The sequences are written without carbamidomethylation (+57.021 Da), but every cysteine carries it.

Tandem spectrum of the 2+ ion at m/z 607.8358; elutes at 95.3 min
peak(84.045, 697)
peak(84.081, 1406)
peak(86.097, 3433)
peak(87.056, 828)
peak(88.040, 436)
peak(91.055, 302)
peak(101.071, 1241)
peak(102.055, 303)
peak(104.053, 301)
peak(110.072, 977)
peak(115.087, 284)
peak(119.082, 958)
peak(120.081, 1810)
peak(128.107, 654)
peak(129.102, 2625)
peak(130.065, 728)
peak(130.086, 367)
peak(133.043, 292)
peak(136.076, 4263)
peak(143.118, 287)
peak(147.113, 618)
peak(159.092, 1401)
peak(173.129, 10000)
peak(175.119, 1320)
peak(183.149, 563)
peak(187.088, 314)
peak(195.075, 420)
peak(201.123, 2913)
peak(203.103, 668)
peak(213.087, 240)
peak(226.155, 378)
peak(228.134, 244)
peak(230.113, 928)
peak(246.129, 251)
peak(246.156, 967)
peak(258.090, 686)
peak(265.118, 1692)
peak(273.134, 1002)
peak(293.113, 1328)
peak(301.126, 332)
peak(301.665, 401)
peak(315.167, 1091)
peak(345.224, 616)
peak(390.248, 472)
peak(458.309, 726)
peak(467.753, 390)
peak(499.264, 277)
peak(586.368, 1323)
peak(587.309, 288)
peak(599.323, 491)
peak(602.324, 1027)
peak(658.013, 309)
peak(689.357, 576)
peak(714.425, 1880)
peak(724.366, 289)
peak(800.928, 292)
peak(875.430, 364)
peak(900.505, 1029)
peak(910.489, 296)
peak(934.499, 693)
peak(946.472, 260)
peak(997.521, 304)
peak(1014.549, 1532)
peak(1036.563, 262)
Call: SINWQQLVAR
Confidence: 99%
Mods: none
Formula: C54H87N17O15
Precursor mass error: +0.2 ppm
Matched intensity: 51%
Protein match: Uncharacterized protein (NEMVEDRAFT_v1g115630, A7SEW2)
Location: 334-343
Species: Nematostella vectensis
Order not fixed by the main ion series: S1-I2
Annotation:
y1 175.119
y2 246.156
y3 345.224
y4 458.309
y5 586.368
y6 714.425
y7 900.505
y8 1014.549
b2 201.123
b3 315.167
y8-NH3 997.521
y8-NH3++ 499.264
a2 173.129
prec-NH3++ 599.323
internal IN 228.134
imm. Q-NH3 84.045
imm. L/I 86.097
imm. N 87.056
imm. Q 101.071
imm. W 159.092

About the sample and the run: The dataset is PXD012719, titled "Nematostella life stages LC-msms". The analysed material came from Nematostella vectensis. Peptides were generated by digestion with trypsin. Spectra from Q Exactive, fragmentation method HCD.